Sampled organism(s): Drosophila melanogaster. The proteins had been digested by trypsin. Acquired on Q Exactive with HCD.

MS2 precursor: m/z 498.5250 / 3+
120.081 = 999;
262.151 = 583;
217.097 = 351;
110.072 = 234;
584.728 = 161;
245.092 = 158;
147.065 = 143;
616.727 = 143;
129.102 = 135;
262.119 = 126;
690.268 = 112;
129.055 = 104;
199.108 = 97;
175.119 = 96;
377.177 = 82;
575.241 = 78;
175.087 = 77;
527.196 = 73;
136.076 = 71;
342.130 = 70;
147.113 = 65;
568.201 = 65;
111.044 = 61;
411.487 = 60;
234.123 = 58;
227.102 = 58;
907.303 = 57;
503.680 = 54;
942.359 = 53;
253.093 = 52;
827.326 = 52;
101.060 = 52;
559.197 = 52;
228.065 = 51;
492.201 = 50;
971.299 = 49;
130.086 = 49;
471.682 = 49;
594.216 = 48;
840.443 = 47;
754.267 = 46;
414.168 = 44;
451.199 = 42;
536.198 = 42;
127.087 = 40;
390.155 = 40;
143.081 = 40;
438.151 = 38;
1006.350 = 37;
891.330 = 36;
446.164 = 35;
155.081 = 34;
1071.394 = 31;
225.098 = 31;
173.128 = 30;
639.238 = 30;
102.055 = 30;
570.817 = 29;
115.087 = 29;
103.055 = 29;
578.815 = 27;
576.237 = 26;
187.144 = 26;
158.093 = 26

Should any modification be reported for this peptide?
Yes. Modification list: oxidation on M8.

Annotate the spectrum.
y1 +R 175.119, y2 +S 262.151, y3 +D 377.177, y4 +D 492.201, y5 +M[+15.9949] 639.238, y6 +D 754.267, y7 +H 891.330, y7^2+ 446.164, y8 +D 1006.350, y8^2+ 503.680, y9^2+ +E 568.201, y10^2+ +P 616.727, y10^3+ 411.487, b2 +FN 262.119, b9^2+ 559.197, y1-NH3 158.093, y5-CH4SO 575.241, y6-CH4SO 690.268, y7-CH4SO 827.326, y7-CH4SO^2+ 414.168, y8-CH4SO 942.359, y8-CH4SO^2+ 471.682, y9-CH4SO 1071.394, y9-CH4SO^2+ 536.198, y10-CH4SO^2+ 584.728, b2-NH3 245.092, a2 234.123, internal PE-CO 199.108, internal DH-CO 225.098, internal PE 227.102, internal DH 253.093, internal PED 342.130, internal PEDHD 594.216, imm E 102.055, imm H 110.072, imm F 120.081

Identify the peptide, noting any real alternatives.
1. FNPEDHDM[+15.9949]DDSR: 0.99